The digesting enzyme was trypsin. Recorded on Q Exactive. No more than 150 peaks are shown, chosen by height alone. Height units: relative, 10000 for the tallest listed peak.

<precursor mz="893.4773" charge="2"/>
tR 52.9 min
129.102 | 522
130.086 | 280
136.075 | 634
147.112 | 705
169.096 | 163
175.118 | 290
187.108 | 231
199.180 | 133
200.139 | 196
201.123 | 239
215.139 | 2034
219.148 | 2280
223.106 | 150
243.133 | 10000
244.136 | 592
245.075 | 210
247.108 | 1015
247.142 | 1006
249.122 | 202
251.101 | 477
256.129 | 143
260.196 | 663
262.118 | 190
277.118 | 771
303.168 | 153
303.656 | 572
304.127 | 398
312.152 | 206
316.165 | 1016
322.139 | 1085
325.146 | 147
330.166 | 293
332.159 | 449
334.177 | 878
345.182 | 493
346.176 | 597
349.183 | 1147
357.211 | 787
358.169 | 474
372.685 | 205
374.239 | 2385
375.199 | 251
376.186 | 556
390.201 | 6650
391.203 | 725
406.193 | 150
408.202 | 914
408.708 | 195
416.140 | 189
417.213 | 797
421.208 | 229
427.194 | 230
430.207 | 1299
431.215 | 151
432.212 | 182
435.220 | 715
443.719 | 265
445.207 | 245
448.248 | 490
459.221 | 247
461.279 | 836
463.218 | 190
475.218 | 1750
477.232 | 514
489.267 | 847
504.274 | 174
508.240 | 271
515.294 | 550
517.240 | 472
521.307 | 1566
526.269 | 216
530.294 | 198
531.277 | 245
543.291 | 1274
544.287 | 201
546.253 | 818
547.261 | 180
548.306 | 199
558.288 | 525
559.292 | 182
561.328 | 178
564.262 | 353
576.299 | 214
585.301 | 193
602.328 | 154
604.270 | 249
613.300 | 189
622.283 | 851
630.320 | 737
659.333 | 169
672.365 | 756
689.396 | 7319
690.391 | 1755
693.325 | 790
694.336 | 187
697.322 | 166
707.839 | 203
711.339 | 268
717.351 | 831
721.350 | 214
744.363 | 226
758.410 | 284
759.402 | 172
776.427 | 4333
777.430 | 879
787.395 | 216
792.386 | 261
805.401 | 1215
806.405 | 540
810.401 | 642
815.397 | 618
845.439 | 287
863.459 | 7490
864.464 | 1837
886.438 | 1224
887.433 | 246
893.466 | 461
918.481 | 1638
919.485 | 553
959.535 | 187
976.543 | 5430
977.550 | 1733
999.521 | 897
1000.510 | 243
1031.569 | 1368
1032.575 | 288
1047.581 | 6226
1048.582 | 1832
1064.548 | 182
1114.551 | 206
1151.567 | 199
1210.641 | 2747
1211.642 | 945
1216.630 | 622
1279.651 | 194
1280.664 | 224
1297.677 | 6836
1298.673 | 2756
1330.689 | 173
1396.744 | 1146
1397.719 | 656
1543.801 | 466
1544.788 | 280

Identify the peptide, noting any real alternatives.
LEFVSYALSSPAFNIK, 0.99

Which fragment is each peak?
y(1)+ +K at 147.112, y(2)+ +I at 260.196, y(3)+ +N at 374.239, y(4)+ +F at 521.307, y(6)+ +PA at 689.396, y(7)+ +S at 776.427, y(8)+ +S at 863.459, y(9)+ +L at 976.543, y(10)+ +A at 1047.581, y(11)+ +Y at 1210.641, y(12)+ +S at 1297.677, y(13)+ +V at 1396.744, y(14)+ +F at 1543.801, b(2)+ +LE at 243.133, b(3)+ +F at 390.201, b(4)+ +V at 489.267, b(5)+ +S at 576.299, b(7)+ +YA at 810.401, y(1)-H2O+ at 129.102, y(1)-NH3+ at 130.086, y(3)-NH3+ at 357.211, y(6)-NH3+ at 672.365, y(7)-H2O+ at 758.410, y(7)-NH3+ at 759.402, b(5)-H2O+ at 558.288, b(6)-H2O+ at 721.350, b(7)-H2O+ at 792.386, a(2)+ at 215.139, a(5)+ at 548.306, precursor++ at 893.466, int PA at 169.096, int VS at 187.108, int LS at 201.123, int FV-CO at 219.148, int SY-CO at 223.106, int FV at 247.142, int EF-CO at 249.122, int SY at 251.101, int SPA at 256.129, int FN at 262.118, int EF at 277.118, int SYA-H2O at 304.127, int PAF at 316.165, int SYA at 322.139, int FVS at 334.177, int FNI at 375.199, int EFV at 376.186, int VSYA at 421.208, int PAFN at 430.207, int SYAL at 435.220, int EFVS at 463.218, int PAFNI at 543.291, imm Y at 136.075, b(2)+ 13C at 244.136, b(3)+ 13C at 391.203, b(5)-H2O+ 13C at 559.292, y(7)+ 13C at 777.430, y(8)+ 13C at 864.464, y(9)+ 13C at 977.550, y(10)+ 13C at 1048.582, y(11)+ 13C at 1211.642, y(12)+ 13C at 1298.673

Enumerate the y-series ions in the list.
y1, y2, y3, y4, y6, y7, y8, y9, y10, y11, y12, y13 and y14.

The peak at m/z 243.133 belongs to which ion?
The ion b(2)+ gives the peak at m/z 243.133; it corresponds to the first 2 residues (LE), charge 1+.

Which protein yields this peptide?
DNA-directed RNA polymerase subunit beta (rpoB, A0ABD6PVS3, Burkholderia ubonensis), residues 72 to 87; number of other genes with the same peptide: 1.

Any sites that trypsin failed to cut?
No missed sites.